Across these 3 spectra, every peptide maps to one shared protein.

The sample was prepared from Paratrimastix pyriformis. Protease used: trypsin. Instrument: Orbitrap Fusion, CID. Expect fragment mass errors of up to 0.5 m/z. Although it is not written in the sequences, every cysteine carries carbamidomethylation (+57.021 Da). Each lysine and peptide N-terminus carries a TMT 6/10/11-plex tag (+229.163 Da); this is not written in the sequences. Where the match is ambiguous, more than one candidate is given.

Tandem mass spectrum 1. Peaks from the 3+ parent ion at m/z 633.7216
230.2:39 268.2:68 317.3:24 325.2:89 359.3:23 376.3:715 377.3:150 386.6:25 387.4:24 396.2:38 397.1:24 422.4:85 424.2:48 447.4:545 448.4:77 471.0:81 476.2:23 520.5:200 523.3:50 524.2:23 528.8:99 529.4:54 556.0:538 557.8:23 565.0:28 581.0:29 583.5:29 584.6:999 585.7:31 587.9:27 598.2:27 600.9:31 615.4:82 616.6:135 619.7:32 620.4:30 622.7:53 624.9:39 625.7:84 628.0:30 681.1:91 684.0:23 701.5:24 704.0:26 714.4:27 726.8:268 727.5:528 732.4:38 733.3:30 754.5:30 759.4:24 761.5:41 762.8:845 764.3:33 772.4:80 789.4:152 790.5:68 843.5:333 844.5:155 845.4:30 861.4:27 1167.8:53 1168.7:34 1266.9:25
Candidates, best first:
#1 LTGSLAAPVAGVWAK (firm)
Peaks accounted for: {"y1 +K": 376.3, "y2 +A": 447.4, "y3++ +W": 317.3, "y4 +V": 732.4, "y5 +G": 789.4, "y8++ +PVA": 528.8, "b5": 701.5, "b6 +A": 772.4, "b7 +A": 843.5, "b7++": 422.4, "b8++ +P": 471.0, "b9++ +V": 520.5, "b10++ +A": 556.0, "b11 +G": 1167.8, "b11++": 584.6, "b13++ +VW": 726.8, "b14++ +A": 762.8, "y1-NH3": 359.3, "y3-H2O": 615.4, "y4-H2O": 714.4, "b6-H2O": 754.5, "b12-H2O++": 624.9, "y1 isotope": 377.3, "y2 isotope": 448.4, "y5 isotope": 790.5, "b7 isotope": 844.5, "b11 isotope": 1168.7}

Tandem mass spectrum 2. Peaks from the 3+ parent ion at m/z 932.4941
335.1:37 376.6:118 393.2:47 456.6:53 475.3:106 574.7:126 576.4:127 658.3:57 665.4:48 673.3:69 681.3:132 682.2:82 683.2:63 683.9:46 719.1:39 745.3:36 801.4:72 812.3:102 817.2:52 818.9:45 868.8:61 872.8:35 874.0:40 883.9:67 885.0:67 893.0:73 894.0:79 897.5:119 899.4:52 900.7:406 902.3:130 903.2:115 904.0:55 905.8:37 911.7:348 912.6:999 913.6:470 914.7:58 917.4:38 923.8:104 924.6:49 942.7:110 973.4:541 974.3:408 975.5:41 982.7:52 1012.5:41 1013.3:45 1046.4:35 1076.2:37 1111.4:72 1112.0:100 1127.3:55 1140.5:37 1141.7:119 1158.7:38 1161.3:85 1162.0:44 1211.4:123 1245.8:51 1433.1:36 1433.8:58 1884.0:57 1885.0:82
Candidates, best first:
#1 CDAPQTAPGPTDGSAEVPAAVVVK (firm)
Peaks accounted for: {"y2 +VK": 475.3, "y3 +V": 574.7, "y7": 912.6, "y17++": 911.7, "b3 +CDA": 576.4, "b5 +PQ": 801.4, "b6 +T": 902.3, "b7 +A": 973.4, "b9 +PG": 1127.3, "b16++": 893.0, "b17 +V": 1884.0, "b17++": 942.7, "b21++": 1112.0, "b22++ +V": 1161.3, "b16-H2O++": 883.9, "y7 isotope": 913.6, "b7 isotope": 974.3, "b17 isotope": 1885.0}

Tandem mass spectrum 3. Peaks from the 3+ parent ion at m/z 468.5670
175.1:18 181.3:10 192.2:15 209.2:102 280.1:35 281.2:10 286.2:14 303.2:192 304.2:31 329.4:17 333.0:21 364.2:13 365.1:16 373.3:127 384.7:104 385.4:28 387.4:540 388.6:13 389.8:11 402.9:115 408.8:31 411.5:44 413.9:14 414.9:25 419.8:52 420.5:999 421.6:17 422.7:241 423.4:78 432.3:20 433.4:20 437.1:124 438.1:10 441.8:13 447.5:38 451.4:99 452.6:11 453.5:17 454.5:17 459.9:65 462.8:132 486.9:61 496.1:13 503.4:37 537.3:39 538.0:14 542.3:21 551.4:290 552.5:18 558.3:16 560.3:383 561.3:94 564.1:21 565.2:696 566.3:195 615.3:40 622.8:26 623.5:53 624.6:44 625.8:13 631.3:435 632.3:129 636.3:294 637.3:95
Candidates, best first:
#1 GYDAHAGAEQR (firm)
Peaks accounted for: {"y2 +QR": 303.2, "y4 +AE": 503.4, "y5 +G": 560.3, "y6 +A": 631.3, "y7++ +H": 384.7, "y8++ +A": 420.5, "y10+++ +YD": 373.3, "b3 +GYD": 565.2, "b4 +A": 636.3, "b5++ +H": 387.4, "b6++ +A": 422.7, "b7++ +G": 451.4, "b8++ +A": 486.9, "b9++ +E": 551.4, "b10++ +Q": 615.3, "a3": 537.3, "precursor-H2O+++": 462.8, "y5 isotope": 561.3, "b3 isotope": 566.3, "y6 isotope": 632.3, "b4 isotope": 637.3}

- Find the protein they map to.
  Nucleolar pre-ribosomal-associated protein 1 (PAPYR_2787, A0ABQ8UR54).